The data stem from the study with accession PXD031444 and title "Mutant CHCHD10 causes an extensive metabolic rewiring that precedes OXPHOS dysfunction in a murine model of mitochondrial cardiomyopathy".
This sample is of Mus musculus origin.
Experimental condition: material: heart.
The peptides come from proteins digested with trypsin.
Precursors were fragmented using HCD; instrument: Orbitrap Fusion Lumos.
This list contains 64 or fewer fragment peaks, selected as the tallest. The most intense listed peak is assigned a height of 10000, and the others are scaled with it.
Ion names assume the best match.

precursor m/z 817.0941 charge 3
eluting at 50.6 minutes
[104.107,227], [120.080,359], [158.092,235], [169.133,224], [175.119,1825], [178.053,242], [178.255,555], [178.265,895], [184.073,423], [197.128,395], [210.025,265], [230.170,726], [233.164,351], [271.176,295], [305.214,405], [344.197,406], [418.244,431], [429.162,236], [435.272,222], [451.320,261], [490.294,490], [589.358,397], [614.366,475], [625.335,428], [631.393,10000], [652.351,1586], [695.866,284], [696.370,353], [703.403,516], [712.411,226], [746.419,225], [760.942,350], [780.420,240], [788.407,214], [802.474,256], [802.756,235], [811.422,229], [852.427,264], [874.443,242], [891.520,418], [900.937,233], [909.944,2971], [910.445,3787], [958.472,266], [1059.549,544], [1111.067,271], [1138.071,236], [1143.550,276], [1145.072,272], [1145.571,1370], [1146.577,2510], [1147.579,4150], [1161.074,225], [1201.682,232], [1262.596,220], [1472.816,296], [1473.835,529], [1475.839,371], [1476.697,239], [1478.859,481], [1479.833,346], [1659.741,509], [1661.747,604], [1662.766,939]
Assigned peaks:
m/z 175.119: y1
m/z 435.272: y3
m/z 631.393: y5
m/z 746.419: y6
m/z 1059.549: y9
m/z 1146.577: y10
m/z 490.294: b2
m/z 589.358: b3
m/z 703.403: b4
m/z 802.474: b5
m/z 652.351: b9^2+
m/z 695.866: b10^2+
m/z 852.427: b13^2+
m/z 909.944: b14^2+
m/z 958.472: b15^2+
m/z 1138.071: b18^2+
m/z 158.092: y1-NH3
m/z 271.176: y2-NH3
m/z 418.244: y3-NH3
m/z 614.366: y5-NH3
m/z 900.937: b14-H2O^2+
m/z 811.422: precursor-NH3^3+
m/z 169.133: int. PV-CO
m/z 197.128: int. PV
m/z 344.197: int. PVF
m/z 429.162: int. EDSP
m/z 120.080: Imm-F
m/z 305.214: whole tag
m/z 696.370: b10^2+ M+1
m/z 910.445: b14^2+ M+1
Sequence: [+304.2071]-GQVNVTREDSPSEDPVFLR
Confidence in the match: confident, 99%
Modified residues: a TMTpro tag on the N-terminus
Molecular formula: C99[13C]7H170N28[15N]2O36
Theoretical neutral mass: 2448.2570 Da
Precursor error: +1.4 ppm
Source protein: cGMP-dependent protein kinase 1 (Prkg1, P0C605)
Order not fixed by the main ion series: G1-Q2, T6-D9, P11-E13, F17-L18